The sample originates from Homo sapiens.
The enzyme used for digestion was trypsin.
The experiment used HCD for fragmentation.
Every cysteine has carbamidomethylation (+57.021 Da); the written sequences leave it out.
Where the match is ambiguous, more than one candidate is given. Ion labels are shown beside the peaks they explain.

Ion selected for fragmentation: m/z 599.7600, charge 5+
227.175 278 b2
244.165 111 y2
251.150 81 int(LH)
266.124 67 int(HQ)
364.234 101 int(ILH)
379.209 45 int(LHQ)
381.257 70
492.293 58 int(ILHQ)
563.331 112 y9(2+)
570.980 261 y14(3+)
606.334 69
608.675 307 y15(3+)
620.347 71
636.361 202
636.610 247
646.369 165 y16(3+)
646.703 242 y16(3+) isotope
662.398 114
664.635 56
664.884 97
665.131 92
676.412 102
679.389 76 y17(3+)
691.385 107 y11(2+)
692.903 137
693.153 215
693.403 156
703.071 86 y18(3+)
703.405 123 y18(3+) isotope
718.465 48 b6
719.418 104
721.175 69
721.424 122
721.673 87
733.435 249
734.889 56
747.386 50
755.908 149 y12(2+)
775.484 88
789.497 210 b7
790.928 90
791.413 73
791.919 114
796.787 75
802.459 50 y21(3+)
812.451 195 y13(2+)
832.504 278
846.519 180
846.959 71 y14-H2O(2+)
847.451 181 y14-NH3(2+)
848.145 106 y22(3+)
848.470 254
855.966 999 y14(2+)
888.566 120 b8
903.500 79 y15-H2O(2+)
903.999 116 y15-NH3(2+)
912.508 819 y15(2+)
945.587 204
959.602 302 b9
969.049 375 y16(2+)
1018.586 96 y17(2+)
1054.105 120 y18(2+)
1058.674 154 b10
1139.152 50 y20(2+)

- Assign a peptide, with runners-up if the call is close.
  LLILHQAVAVILSLEQQVRERNLNPK 99%

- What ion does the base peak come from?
  What appears at m/z 855.966 is y14(2+), namely the last 14 residues (SLEQQVRERNLNPK), charge 2+.